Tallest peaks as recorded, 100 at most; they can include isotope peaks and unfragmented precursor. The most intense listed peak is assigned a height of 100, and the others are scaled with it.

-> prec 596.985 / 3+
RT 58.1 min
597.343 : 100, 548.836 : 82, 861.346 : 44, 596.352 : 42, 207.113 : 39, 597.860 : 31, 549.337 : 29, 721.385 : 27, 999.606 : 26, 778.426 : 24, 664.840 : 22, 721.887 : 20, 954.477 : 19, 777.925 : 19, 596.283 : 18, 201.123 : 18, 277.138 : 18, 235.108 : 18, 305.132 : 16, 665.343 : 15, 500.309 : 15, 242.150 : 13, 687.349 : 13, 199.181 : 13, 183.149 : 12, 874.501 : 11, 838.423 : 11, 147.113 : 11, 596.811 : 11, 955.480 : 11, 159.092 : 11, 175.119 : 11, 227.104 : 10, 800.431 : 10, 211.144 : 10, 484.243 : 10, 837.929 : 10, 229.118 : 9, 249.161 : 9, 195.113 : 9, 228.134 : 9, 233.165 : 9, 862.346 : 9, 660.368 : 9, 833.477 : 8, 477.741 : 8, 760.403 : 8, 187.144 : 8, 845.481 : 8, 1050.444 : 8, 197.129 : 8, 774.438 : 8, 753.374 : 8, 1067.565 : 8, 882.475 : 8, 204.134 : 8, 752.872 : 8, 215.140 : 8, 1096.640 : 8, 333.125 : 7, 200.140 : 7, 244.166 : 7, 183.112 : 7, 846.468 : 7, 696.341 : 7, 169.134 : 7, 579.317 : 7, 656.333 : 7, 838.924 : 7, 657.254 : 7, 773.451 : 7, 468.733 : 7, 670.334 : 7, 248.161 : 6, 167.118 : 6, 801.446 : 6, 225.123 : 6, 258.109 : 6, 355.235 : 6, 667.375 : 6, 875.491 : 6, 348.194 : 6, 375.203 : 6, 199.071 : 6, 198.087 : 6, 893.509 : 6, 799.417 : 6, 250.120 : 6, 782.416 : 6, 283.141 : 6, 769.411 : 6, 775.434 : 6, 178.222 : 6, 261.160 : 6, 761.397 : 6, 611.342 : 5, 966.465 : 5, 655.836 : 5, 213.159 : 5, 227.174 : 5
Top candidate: SFLINFIH(+57.02)TLENQR
P(correct): 85%
Other candidates: SFLINFIHTLE(+57.02)NQR (prob. 5%)
Modified residues: carbamidomethylation on H8; Chemical formula: C81H125N23O23; Monoisotopic mass: 1787.9319 Da; Share of listed intensity explained: 23%; Bonds covered: 7 of 13; Precursor neutral mass: 1787.933 Da
Peak annotations (first sequence): 175.119 [y(1)+] | 207.113 [a(2)+] | 235.108 [b(2)+] | 348.194 [b(3)+] | 375.203 [int INF] | 468.733 [y(7)-H2O++] | 477.741 [y(7)++] | 655.836 [y(10)-H2O++] | 656.333 [y(10)-NH3++] | 664.840 [y(10)++] | 665.343 [y(10)++ isotope] | 721.385 [y(11)++] | 721.887 [y(11)++ isotope] | 760.403 [y(6)+] | 769.411 [y(12)-NH3++] | 777.925 [y(12)++] | 778.426 [y(12)++ isotope] | 799.417 [b(13)-NH3++] | 954.477 [y(7)+] | 955.480 [y(7)+ isotope] | 1067.565 [y(8)+]

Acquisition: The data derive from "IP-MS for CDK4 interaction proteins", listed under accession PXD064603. Origin (species): Homo sapiens. Sample conditions: strain: HEK-293T; material: cells; genotype: Flag empty vector; treatment: anti-Flag immunoprecipitation; time: 48 h after transfection; extract: Flag M2-agarose pull-down, SDS-PAGE. The digest was prepared with trypsin. How were the spectra acquired? On Orbitrap Fusion Lumos, using HCD.